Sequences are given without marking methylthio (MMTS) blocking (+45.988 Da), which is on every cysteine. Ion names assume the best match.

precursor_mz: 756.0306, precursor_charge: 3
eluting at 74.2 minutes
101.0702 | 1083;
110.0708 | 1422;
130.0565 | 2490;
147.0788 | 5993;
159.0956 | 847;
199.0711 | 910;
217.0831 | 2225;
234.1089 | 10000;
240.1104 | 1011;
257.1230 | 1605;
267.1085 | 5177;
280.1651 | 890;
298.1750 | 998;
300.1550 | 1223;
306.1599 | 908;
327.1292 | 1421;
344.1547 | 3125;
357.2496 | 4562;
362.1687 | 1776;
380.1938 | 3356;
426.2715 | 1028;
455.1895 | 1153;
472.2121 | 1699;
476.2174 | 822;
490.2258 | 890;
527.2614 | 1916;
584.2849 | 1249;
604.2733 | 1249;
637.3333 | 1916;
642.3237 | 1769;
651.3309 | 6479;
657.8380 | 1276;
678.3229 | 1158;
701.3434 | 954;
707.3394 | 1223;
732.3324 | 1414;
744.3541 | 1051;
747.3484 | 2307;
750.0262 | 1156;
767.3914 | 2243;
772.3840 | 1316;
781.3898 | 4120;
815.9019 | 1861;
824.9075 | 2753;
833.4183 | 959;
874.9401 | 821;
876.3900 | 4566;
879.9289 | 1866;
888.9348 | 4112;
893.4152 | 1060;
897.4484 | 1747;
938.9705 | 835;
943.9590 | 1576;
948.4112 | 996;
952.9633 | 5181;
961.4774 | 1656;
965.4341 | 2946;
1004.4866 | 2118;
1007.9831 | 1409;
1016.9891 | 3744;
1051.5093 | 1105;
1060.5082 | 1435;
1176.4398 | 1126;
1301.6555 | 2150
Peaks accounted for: 234.1089 is y2, 362.1687 is y3, 490.2258 is y4, 965.4341 is y8, 943.9590 is y16^2+, 267.1085 is b2, 380.1938 is b3, 527.2614 is b4, 584.2849 is b5, 747.3484 is b6, 876.3900 is b7, 1004.4866 is b8, 1301.6555 is b11, 651.3309 is b11^2+, 781.3898 is b13^2+, 824.9075 is b14^2+, 888.9348 is b15^2+, 952.9633 is b16^2+, 1016.9891 is b17^2+, 217.0831 is y2-NH3, 344.1547 is y3-H2O, 472.2121 is y4-H2O, 948.4112 is y8-NH3, 1060.5082 is y9-H2O, 642.3237 is b11-H2O^2+, 772.3840 is b13-H2O^2+, 815.9019 is b14-H2O^2+, 879.9289 is b15-H2O^2+, 1007.9831 is b17-H2O^2+, 750.0262 is precursor-H2O^3+, 257.1230 is int(QQ), 280.1651 is int(PSL-H2O), 298.1750 is int(PSL), 426.2715 is int(KPSL), 476.2174 is int(PYSQ), 604.2733 is int(PYSQQ), 732.3324 is int(PYSQQQ), 101.0702 is imm(Q), 110.0708 is imm(H)
First choice: HEIFGYEKPSLPYSQQQQS
Probability correct: 99%
Also possible: none
Modifications: none
Elemental formula: C102H148N26O33
Mass error: -0.1 ppm
Cleavages seen: 13 of 18
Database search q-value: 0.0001
Protein match: TRAFD1/XAF1 zinc finger domain-containing protein (POCTA_138.1.T1160160, A0A8S1XBZ7)
Position in protein: 193-211
Measured neutral mass: 2265.070 Da
Termini: one end was not made by the enzyme

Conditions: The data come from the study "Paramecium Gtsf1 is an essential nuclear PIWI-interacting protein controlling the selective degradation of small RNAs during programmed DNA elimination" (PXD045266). Sample source (organism): Paramecium triaurelia. Recorded for this sample: strain: 51; material: whole cells; time: about 1.5 h before onset of autogamy; extract: anti-FLAG immunoprecipitation. The protein sample was treated with trypsin for digestion. Acquisition was done on LTQ Orbitrap Elite.